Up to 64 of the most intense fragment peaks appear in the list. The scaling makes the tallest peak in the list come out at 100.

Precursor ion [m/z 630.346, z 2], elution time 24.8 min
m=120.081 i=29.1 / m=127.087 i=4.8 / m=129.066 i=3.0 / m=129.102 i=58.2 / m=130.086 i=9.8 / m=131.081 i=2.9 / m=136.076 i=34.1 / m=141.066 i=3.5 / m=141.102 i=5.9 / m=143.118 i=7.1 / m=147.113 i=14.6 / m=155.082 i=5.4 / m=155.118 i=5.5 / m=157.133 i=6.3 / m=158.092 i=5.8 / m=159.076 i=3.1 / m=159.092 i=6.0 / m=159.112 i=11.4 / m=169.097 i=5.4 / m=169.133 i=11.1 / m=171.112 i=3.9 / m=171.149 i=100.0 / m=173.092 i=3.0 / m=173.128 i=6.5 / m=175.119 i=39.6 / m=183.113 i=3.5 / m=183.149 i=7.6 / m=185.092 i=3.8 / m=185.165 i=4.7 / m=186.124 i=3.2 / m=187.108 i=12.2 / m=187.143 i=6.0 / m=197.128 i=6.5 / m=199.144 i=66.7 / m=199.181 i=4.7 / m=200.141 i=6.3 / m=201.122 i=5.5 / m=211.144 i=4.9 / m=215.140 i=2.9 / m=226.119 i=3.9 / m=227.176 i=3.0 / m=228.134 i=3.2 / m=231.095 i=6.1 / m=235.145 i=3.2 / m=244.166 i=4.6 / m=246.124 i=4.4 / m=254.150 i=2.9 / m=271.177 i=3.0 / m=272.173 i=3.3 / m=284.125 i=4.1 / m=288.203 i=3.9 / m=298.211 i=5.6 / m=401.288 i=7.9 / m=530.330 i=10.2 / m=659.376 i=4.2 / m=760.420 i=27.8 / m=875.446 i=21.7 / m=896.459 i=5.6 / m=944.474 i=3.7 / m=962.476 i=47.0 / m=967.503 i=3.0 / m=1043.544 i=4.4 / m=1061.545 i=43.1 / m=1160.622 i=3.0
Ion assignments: {"175.119": "y1", "288.203": "y2", "401.288": "y3", "530.330": "y4", "659.376": "y5", "760.420": "y6", "875.446": "y7", "962.476": "y8", "1061.545": "y9", "1160.622": "y10", "199.144": "b2", "298.211": "b3", "158.092": "y1-NH3", "271.177": "y2-NH3", "944.474": "y8-H2O", "1043.544": "y9-H2O", "171.149": "a2", "159.112": "VS-CO internal", "169.097": "VS-H2O internal", "187.108": "VS internal", "199.181": "LL-CO internal", "227.176": "LL internal", "231.095": "TE internal"}
Candidate peptides:
1) VVVSDTEELLR - 99%
Formula: C54H94N14O20; Theoretical neutral mass: 1258.6769 Da; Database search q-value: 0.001; Measured neutral mass: 1258.677 Da

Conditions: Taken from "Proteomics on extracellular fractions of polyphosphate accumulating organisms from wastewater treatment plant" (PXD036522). Digestion was done with trypsin. Instrument: Q Exactive (fragmentation by HCD).